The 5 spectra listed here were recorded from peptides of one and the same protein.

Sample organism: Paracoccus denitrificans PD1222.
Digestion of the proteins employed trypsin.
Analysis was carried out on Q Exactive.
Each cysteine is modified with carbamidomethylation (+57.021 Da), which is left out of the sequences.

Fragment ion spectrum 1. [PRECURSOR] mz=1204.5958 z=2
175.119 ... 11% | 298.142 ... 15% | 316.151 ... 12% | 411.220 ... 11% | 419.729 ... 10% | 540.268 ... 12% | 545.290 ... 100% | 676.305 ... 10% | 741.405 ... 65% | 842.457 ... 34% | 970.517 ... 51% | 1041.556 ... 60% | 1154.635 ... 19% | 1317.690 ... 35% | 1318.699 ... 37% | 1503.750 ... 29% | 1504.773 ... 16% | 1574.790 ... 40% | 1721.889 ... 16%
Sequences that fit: {"ESVIEEFADAYLAGATPVPCIR": "99%"}
Interpreted peaks: 175.119 = y1+, 298.142 = b3-H2O+, 316.151 = b3+, 411.220 = b4-H2O+, 540.268 = b5-H2O+, 545.290 = y4+, 741.405 = y6+, 842.457 = y7+, 970.517 = y9+, 1041.556 = y10+, 1154.635 = y11+, 1317.690 = y12+, 1318.699 = y12+ isotope, 1503.750 = y14+, 1574.790 = y15+, 1721.889 = y16+

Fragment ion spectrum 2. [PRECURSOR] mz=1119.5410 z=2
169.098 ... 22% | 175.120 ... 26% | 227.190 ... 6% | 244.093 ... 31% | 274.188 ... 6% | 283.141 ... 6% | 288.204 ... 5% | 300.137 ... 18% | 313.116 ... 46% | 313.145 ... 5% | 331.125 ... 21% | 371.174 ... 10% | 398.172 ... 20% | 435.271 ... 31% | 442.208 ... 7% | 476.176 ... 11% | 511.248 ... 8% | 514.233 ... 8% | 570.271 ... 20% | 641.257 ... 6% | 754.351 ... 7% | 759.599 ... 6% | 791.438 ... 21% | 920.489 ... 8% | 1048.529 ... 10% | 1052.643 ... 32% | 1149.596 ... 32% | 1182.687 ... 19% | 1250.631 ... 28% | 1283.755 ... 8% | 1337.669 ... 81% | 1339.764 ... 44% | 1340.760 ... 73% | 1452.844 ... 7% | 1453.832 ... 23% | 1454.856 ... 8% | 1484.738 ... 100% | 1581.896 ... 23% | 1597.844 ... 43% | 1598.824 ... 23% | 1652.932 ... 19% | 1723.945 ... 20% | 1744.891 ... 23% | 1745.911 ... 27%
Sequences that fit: {"DQSYFLFSTTQEQLDFLR": "99%"}
Interpreted peaks: 175.120 = y1+, 244.093 = b2+, 288.204 = y2+, 313.116 = b3-H2O+, 331.125 = b3+, 398.172 = int. SYF, 435.271 = y3+, 476.176 = b4-H2O+, 641.257 = b5+, 754.351 = b6+, 791.438 = y6+, 920.489 = y7+, 1048.529 = y8+, 1149.596 = y9+, 1250.631 = y10+, 1337.669 = y11+, 1484.738 = y12+, 1597.844 = y13+, 1744.891 = y14+
Likely interfering peptide: DVPAMAAQLGTEPVLVVAAEVR (2+), giving 274.188 = y2+, 514.233 = b5+, 1052.643 = y10+, 1339.764 = y13+, 1452.844 = y14+

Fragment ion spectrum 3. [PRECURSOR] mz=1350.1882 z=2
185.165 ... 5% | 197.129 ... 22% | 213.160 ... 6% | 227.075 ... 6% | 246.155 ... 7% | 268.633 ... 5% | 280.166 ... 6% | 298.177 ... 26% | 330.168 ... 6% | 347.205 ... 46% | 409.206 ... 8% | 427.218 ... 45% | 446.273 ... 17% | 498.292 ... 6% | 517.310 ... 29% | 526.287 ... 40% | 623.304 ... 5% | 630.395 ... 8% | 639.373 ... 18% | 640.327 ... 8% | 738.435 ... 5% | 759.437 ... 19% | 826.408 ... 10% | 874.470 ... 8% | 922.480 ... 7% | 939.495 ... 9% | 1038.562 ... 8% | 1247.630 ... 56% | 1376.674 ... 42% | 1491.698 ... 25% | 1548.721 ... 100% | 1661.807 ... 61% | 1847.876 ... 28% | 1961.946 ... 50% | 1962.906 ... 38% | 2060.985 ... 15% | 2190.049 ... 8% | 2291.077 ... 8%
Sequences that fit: {"IVPVTEVNWLGDEPFEDEIAVTAR": "99%"}
Interpreted peaks: 185.165 = a2+, 197.129 = int. VP, 213.160 = b2+, 246.155 = y2+, 280.166 = int. PVT-H2O, 298.177 = int. PVT, 330.168 = int. VTE, 347.205 = y3+, 427.218 = int. PVTE, 446.273 = y4+, 517.310 = y5+, 526.287 = int. PVTEV, 630.395 = y6+, 639.373 = b6+, 640.327 = int. PVTEVN, 738.435 = b7+, 759.437 = y7+, 874.470 = y8+, 1038.562 = b9+, 1247.630 = y11+, 1376.674 = y12+, 1491.698 = y13+, 1548.721 = y14+, 1661.807 = y15+, 1847.876 = y16+, 1961.946 = y17+, 2060.985 = y18+, 2190.049 = y19+, 2291.077 = y20+

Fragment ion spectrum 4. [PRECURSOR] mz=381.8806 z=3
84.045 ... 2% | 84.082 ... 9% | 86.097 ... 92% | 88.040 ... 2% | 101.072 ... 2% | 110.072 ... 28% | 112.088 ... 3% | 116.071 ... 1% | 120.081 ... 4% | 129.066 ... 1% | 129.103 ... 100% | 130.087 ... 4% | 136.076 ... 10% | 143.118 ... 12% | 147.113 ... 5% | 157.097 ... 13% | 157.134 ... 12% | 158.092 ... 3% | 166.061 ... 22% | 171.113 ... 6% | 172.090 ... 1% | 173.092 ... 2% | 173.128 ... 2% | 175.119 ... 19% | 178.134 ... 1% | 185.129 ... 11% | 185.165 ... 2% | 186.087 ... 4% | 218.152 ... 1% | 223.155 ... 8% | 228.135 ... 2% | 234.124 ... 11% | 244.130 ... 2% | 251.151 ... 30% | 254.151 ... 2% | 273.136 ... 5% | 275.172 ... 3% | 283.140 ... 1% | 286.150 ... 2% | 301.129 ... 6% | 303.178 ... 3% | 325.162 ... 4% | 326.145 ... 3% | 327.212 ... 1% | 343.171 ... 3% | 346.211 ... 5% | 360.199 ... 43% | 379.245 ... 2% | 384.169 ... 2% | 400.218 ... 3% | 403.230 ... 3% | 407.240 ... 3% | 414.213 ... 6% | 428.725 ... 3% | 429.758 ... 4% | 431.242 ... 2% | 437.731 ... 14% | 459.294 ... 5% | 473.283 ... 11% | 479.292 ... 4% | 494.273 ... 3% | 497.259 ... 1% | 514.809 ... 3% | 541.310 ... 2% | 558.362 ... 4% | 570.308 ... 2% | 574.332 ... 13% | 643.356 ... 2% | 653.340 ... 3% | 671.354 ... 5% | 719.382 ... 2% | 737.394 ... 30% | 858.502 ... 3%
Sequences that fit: {"GVIHYTIGQR": "99%"}
Interpreted peaks: 84.045 = Imm-Q-NH3, 86.097 = Imm-L/I, 101.072 = Imm-Q, 110.072 = Imm-H, 112.088 = Imm-R-NH3, 129.103 = a2+, 136.076 = Imm-Y, 143.118 = int. IG-CO, 157.097 = b2+, 158.092 = y1-NH3+, 171.113 = int. IG, 172.090 = y3-NH3++, 175.119 = y1+, 186.087 = int. GQ, 223.155 = int. IH-CO, 251.151 = int. IH, 273.136 = int. HY-CO, 286.150 = y2-NH3+, 301.129 = int. HY, 303.178 = y2+, 343.171 = y3-NH3+, 360.199 = y3+, 379.245 = a4+, 400.218 = int. TIGQ, 407.240 = b4+, 414.213 = int. IHY, 428.725 = y7-H2O++, 437.731 = y7++, 473.283 = y4+, 494.273 = y8++, 570.308 = b5+, 574.332 = y5+, 643.356 = a6+, 653.340 = b6-H2O+, 671.354 = b6+, 719.382 = y6-H2O+, 737.394 = y6+
Likely interfering peptide: LAVGDKVIAGAK (3+), giving 147.113 = y1+, 185.129 = b2+, 218.152 = y2+, 275.172 = y3+, 346.211 = y4+, 459.294 = y5+, 558.362 = y6+, 858.502 = y9+

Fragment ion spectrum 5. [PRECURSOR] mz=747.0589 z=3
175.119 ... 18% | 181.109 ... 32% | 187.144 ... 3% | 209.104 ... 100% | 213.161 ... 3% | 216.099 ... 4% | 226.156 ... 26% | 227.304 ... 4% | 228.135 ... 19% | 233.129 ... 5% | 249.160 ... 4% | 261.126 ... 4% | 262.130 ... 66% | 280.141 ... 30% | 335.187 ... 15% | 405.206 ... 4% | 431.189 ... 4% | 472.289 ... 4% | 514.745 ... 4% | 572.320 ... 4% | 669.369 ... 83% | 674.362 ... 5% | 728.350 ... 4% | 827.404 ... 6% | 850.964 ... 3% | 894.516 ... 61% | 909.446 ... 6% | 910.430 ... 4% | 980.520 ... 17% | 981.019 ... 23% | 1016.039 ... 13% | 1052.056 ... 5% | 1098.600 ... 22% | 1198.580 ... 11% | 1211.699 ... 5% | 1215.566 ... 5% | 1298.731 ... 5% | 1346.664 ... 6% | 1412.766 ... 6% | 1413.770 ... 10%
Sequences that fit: {"HAAPYSTVNSLGFPKPPAQTR": "99%"}
Interpreted peaks: 175.119 = y1+, 181.109 = a2+, 209.104 = b2+, 226.156 = int. PK, 233.129 = int. PY-CO, 261.126 = int. PY, 262.130 = b3-H2O+, 280.141 = b3+, 335.187 = y6++, 405.206 = b8-H2O++, 514.745 = b10++, 572.320 = y5+, 669.369 = y6+, 827.404 = b8+, 894.516 = y8+, 980.520 = y18++, 981.019 = y18++ isotope, 1016.039 = y19++, 1098.600 = y10+, 1198.580 = b12+, 1211.699 = y11+, 1298.731 = y12+, 1412.766 = y13+

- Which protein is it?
  tRNA-specific 2-thiouridylase MnmA (mnmA, A1B9H0).

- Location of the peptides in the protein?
  HAAPYSTVNSLGFPKPPAQTR (10-30), ESVIEEFADAYLAGATPVPCIR (106-127), DQSYFLFSTTQEQLDFLR (175-192), GVIHYTIGQR (262-271), IVPVTEVNWLGDEPFEDEIAVTAR (307-330).

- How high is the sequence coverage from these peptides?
  24% coverage, from 95 of 389 residues.